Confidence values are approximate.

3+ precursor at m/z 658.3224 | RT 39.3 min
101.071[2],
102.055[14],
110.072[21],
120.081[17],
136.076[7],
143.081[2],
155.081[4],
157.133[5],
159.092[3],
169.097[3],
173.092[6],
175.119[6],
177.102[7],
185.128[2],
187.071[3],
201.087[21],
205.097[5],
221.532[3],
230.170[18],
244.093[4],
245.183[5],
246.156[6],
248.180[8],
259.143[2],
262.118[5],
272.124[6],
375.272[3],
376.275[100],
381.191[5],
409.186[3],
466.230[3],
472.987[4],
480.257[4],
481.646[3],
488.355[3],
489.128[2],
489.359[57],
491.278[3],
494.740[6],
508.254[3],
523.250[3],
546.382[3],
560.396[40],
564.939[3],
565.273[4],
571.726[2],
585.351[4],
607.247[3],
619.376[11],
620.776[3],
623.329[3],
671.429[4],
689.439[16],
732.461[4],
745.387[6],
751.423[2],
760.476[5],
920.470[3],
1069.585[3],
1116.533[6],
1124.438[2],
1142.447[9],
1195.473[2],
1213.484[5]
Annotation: y1 376.28; y2 489.36; y3 560.40; internal AE 201.09; cleaved tag 230.17; imm F 120.08; y4 689.44; imm E 102.06; b11 1142.45; a2 177.10; internal AAE 272.12; internal AE-CO 173.09; y5 760.48; y2^2+ 245.18; internal AI-CO 157.13; b2 205.10; b12 1213.48; a4 381.19; b3 262.12; y4-H2O 671.43; a5 480.26; internal DAG 244.09; internal DA 187.07; b5 508.25; b4 409.19; b11-H2O 1124.44; internal AA 143.08; b12-H2O 1195.47; internal AI 185.13
Top candidate: GFGFVEM[Oxidation]DDAGAAEAIK[TMT6plex]
Est. probability: 99%
Modified residues: oxidation on M7 and a TMT 6/10/11-plex tag on K17; Molecular formula: C84[13C]4H134N19[15N]O29S; Calculated mass: 1971.9451 Da; Matched intensity: 70%; Bonds covered: 10 of 16; Protein: RNA-binding protein (DQK91_13565, A0A6P1ZFQ6); Position in protein: 45-61; Measured neutral mass: 1971.945 Da; Stretches of unproven order: G1-F2, E6-G11

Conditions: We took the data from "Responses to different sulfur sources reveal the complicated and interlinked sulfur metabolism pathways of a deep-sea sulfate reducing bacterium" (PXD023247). The sample originates from Oceanidesulfovibrio marinus. Peptides were generated by digestion with trypsin. Instrument = Q Exactive Plus; fragmentation = HCD.